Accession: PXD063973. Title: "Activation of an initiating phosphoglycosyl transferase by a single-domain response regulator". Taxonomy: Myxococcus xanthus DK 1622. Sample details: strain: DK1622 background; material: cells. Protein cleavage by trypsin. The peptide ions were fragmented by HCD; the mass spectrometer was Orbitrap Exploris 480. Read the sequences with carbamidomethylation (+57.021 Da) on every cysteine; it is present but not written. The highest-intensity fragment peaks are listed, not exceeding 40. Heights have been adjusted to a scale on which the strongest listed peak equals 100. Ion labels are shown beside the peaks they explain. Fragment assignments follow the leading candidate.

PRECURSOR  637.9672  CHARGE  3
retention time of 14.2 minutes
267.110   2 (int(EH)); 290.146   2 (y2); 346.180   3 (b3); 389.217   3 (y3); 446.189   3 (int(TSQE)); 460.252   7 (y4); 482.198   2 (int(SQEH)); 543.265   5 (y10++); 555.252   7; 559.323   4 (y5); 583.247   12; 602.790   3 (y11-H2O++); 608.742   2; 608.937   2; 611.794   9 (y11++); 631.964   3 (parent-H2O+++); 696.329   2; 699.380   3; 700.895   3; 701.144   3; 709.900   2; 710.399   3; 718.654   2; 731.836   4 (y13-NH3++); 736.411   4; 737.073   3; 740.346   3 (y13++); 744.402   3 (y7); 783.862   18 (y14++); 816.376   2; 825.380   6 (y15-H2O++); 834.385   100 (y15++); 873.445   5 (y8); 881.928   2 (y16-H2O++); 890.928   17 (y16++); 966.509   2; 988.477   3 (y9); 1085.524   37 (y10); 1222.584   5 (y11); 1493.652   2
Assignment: MITSQEHPDEGQVAVDR - 99%
Elemental formula: C78H126N24O30S; Mass error: +0.3 ppm; Cleavages seen: 13 of 16; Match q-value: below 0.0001; Protein: Probable ATP-binding protein YbiT (MXAN_0622, Q1DEN3); Organism: Myxococcus xanthus; Precursor neutral mass: 1910.880 Da